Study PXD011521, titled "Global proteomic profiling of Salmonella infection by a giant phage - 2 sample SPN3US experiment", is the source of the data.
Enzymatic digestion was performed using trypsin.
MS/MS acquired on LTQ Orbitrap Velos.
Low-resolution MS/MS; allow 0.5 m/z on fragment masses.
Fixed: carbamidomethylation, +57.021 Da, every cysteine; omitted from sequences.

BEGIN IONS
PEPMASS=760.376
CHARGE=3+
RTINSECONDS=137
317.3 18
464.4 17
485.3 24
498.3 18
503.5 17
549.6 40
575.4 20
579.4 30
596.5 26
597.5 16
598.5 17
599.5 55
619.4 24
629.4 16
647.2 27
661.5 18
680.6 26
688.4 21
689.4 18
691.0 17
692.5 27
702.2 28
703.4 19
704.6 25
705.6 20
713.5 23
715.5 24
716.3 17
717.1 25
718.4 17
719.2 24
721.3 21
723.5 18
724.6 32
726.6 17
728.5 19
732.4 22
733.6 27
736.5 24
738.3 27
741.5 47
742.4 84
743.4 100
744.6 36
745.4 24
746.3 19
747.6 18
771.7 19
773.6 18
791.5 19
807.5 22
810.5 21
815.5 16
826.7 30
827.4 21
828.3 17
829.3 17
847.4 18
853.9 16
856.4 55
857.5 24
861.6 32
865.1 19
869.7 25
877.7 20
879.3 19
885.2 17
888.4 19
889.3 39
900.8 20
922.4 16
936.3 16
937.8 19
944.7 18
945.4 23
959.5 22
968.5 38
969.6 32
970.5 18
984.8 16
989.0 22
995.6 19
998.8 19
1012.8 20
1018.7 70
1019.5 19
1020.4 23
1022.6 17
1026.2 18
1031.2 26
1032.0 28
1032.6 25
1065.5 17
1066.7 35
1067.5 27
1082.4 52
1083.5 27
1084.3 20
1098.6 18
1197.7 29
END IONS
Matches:
1) (+26.02)-IDGNVAFILEVNCQTDFVAK	leaning
Precursor neutral mass: 2278.106 Da
Fragment assignments: 743.4 b7 | 856.4 b8 | 599.5 b11^2 | 1082.4 y9 | 549.6 b10^2 | 968.5 y8 | 744.6 b7 isotope | 579.4 y5 | 1197.7 b11 | 1083.5 y9 isotope | 680.6 y6 | 857.5 b8 isotope | 736.5 b13^2 | 317.3 y3 | 1098.6 b10 | 464.4 y4 | 984.8 y17^2